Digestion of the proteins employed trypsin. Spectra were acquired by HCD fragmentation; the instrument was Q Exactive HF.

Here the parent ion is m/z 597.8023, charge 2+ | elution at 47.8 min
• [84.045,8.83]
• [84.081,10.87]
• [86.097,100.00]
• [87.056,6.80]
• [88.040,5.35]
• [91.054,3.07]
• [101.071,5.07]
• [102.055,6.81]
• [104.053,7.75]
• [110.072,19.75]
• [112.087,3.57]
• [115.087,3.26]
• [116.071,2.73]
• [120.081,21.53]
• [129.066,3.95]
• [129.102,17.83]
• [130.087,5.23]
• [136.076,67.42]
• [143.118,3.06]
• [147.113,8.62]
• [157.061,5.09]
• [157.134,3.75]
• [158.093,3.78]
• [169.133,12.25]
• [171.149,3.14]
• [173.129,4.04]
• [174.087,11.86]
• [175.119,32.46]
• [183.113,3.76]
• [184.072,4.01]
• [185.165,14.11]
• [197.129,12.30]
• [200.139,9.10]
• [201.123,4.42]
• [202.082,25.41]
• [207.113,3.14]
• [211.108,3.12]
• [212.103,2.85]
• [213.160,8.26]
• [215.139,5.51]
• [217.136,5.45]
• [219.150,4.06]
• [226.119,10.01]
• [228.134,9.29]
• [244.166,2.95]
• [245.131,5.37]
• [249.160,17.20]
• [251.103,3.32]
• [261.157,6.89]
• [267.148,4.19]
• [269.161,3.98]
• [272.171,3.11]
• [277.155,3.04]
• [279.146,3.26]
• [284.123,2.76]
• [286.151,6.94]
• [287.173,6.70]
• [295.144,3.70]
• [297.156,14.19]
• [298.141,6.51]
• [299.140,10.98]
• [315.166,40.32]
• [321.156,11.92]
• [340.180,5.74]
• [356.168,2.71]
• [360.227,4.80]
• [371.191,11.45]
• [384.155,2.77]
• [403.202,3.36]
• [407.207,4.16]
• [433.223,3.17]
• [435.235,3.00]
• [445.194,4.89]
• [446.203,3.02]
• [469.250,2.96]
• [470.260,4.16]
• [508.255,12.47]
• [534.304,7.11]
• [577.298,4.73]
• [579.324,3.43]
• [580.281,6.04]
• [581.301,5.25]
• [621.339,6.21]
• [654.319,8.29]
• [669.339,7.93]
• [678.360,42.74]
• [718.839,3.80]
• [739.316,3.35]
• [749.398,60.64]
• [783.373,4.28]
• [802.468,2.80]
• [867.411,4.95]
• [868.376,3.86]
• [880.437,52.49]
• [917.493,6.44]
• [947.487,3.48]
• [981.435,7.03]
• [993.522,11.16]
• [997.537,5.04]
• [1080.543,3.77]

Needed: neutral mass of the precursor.
Take the m/z, subtract 1.00728, multiply what remains by 2, and you get 1193.590 Da.

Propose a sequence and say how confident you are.
1. NSLMAGITTMR - 0.99

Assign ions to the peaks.
y1 175.119
y3 407.207
y4 508.255
y5 621.339
y6 678.360
y7 749.398
y8 880.437
y9 993.522
b2 202.082
b3 315.166
b4 446.203
y1-17 158.093
b2-18 184.072
b3-18 297.156
b3-17 298.141
b7-18 669.339
a1 87.056
a2 174.087
a3 287.173
AG-28 internal 101.071
AG internal 129.066
SL-28 internal 173.129
SL-18 internal 183.113
IT-18 internal 197.129
SL internal 201.123
IT internal 215.139
LM-28 internal 217.136
LM internal 245.131
SLMA internal 403.202
L/I immonium 86.097
M immonium 104.053
R-17 immonium 112.087

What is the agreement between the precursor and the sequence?
The calculated m/z comes out at 597.8021, for an error of +0.3 ppm.

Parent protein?
Amidohydrolase (CJ263_17470, A0A223V8Y2, Maribacter cobaltidurans), residues 125 to 135 (shared; other genes: 1).

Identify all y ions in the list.
y1, y3, y4, y5, y6, y7, y8 and y9.

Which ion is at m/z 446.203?
What appears at m/z 446.203 is b4, namely the first 4 residues (NSLM), charge 1+.